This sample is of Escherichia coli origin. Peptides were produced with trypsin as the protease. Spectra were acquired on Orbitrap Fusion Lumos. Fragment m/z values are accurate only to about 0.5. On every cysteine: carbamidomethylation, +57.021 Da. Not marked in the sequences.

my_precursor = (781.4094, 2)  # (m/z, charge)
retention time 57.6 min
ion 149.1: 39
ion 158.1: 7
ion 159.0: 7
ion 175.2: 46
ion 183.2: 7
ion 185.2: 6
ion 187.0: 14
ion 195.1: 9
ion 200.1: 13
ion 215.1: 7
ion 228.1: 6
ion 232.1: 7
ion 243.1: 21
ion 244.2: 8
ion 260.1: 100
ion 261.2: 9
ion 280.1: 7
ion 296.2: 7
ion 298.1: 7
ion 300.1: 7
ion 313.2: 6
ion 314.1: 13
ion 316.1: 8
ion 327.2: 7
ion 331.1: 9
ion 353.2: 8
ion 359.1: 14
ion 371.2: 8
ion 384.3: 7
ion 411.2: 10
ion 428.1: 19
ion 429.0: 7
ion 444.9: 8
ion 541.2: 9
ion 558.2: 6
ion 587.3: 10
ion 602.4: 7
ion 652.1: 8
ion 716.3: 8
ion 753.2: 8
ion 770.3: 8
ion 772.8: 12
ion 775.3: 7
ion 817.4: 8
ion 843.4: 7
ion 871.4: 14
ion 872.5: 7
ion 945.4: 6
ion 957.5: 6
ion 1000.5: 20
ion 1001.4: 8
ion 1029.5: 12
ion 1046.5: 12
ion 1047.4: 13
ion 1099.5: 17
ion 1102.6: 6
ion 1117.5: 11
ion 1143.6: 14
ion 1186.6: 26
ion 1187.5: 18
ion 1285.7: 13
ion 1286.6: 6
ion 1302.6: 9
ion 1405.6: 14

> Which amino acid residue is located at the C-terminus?
R = arginine.

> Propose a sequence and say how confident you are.
MQVSVETTQGLGRR (confidence 99%)

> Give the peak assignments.
m/z 158.1: y1-NH3
m/z 175.2: y1
m/z 232.1: a2
m/z 243.1: b2-NH3
m/z 260.1: b2
m/z 313.2: y2-H2O
m/z 314.1: y2-NH3
m/z 331.1: y2 or a3
m/z 359.1: b3
m/z 371.2: y3-NH3
m/z 428.1: b4-H2O
m/z 429.0: b4-H2O M+1
m/z 444.9: y8²⁺
m/z 541.2: y5-NH3
m/z 558.2: y5
m/z 602.4: y11²⁺
m/z 652.1: y12²⁺
m/z 716.3: y13²⁺
m/z 775.3: b7
m/z 1000.5: y9-NH3
m/z 1001.4: y9-NH3 M+1
m/z 1186.6: y11-NH3
m/z 1187.5: y11-NH3 M+1
m/z 1285.7: y12-NH3
m/z 1286.6: y12-NH3 M+1
m/z 1302.6: y12

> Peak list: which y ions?
y1, y5, y8, y11, y12 and y13.